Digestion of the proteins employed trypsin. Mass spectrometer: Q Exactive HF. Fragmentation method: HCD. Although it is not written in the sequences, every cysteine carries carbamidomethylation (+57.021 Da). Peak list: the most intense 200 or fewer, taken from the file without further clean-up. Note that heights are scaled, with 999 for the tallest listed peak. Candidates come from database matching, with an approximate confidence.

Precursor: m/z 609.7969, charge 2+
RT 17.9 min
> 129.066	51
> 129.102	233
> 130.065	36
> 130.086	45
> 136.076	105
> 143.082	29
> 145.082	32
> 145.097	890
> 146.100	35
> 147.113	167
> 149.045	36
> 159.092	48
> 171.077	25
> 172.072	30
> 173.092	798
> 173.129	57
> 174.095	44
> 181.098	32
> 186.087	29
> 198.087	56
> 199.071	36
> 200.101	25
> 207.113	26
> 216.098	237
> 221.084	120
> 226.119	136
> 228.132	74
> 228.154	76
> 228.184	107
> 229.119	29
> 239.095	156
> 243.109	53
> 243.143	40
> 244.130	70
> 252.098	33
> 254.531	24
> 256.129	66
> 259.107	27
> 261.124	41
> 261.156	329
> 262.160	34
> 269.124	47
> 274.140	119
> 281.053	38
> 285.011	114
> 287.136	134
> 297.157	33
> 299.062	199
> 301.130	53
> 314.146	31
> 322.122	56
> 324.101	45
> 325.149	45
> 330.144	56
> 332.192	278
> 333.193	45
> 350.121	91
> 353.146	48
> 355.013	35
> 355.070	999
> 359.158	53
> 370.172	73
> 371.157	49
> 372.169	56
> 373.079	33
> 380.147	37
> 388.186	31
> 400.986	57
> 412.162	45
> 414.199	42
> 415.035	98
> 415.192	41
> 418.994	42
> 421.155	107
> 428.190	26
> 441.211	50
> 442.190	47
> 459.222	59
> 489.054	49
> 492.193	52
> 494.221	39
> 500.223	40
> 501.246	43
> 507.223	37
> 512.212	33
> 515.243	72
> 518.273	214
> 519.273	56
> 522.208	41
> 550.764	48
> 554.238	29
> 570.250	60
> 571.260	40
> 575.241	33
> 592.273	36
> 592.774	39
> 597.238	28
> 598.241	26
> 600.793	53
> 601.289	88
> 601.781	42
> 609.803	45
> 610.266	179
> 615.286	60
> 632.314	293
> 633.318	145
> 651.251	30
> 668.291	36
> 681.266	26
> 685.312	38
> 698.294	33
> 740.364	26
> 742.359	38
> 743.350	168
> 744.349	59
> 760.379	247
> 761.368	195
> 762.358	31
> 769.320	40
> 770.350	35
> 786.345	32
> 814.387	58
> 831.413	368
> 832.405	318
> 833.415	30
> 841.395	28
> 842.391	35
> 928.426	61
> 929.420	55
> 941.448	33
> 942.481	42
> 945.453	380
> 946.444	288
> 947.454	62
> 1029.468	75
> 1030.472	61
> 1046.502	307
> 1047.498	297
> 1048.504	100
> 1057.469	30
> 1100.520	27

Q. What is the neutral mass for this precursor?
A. 1217.579 Da, found by subtracting 1.00728 from the m/z and multiplying the difference by 2.

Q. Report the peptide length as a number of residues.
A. Residues: 11.

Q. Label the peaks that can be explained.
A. y1 +K (147.113), y2 +N (261.156), y3 +A (332.192), y4 +W (518.273), y5 +N (632.314), y6 +Q (760.379), y7 +A (831.413), y8 +N (945.453), y9 +T (1046.502), b2 +TA (173.092), b3 +T (274.140), b4 +N (388.186), b5 +A (459.222), y1-H2O (129.102), y1-NH3 (130.086), y2-NH3 (244.130), y4-NH3 (501.246), y5-NH3 (615.286), y6-NH3 (743.350), y7-NH3 (814.387), y8-NH3 (928.426), y9-NH3 (1029.468), y9-NH3²⁺ (515.243), y10-NH3 (1100.520), y10-NH3²⁺ (550.764), b3-H2O (256.129), b4-H2O (370.172), b4-NH3 (371.157), b5-H2O (441.211), b5-NH3 (442.190), b6-NH3 (570.250), a2 (145.097), parent-H2O²⁺ (600.793), parent-NH3²⁺ (601.289), int NA (186.087), int TN-H2O (198.087), int AQ (200.101), int TN (216.098), int QN (243.109), int ATN-H2O (269.124), int ATN (287.136), int NW (301.130), int NAQ (314.146), int NWA (372.169), int TNAQ (415.192), int NAQN (428.190), int AQNW (500.223), Imm-W (159.092), a2 iso1 (146.100), b2 iso1 (174.095), y2 iso1 (262.160), y3 iso1 (333.193), y4 iso1 (519.273), y5 iso1 (633.318), y6-NH3 iso1 (744.349), y9-NH3 iso1 (1030.472), y9 iso1 (1047.498), y9 iso2 (1048.504)

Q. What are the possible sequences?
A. {"TATNAQNWANK": 0.99}